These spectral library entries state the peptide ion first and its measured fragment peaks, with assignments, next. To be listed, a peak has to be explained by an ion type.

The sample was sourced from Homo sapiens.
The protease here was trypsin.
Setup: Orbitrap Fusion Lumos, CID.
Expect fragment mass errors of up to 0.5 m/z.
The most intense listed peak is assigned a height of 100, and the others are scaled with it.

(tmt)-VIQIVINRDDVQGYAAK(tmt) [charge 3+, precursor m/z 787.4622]
329.2	14	b1
376.3	22	y1
442.3	10	b2
447.3	12	y2
518.4	12	y3
570.3	13	b3
583.6	7	b8^2
641.2	18	b9^2
681.4	11	y4
683.5	14	b4
698.8	100	b10^2
733.7	12	y11^2
738.4	24	y5
739.3	12	y5+i
747.9	19	b11^2
839.7	16	y13^2
840.8	19	b13^2
866.7	8	y6
895.7	15	b6
965.6	29	y7
966.6	20	y7+i
993.4	22	b16^2
1017.1	65	y16^2
1080.7	12	y8
1081.7	9	y8+i
Assignment confidence: confident

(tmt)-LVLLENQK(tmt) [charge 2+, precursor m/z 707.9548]
315.3	20	a1
343.3	55	b1
376.3	24	y1
414.4	10	a2
442.3	70	b2
486.3	3	y2-18
504.4	25	y2
527.5	6	a3
555.4	72	b3
600.5	6	y3-18
601.5	7	y3-17
618.4	55	y3
640.5	3	a4
668.5	54	b4
699.4	62	parent-18^2
729.4	7	y4-18
747.5	72	y4
797.6	51	b5
843.6	3	y5-17
860.7	81	y5
911.7	20	b6
912.5	4	b6+i
956.5	5	y6-17
973.6	100	y6
974.8	4	y6+i
1039.7	18	b7
1040.8	5	b7+i
1055.6	3	y7-17
1072.7	81	y7
1073.7	5	y7+i
Assignment confidence: confident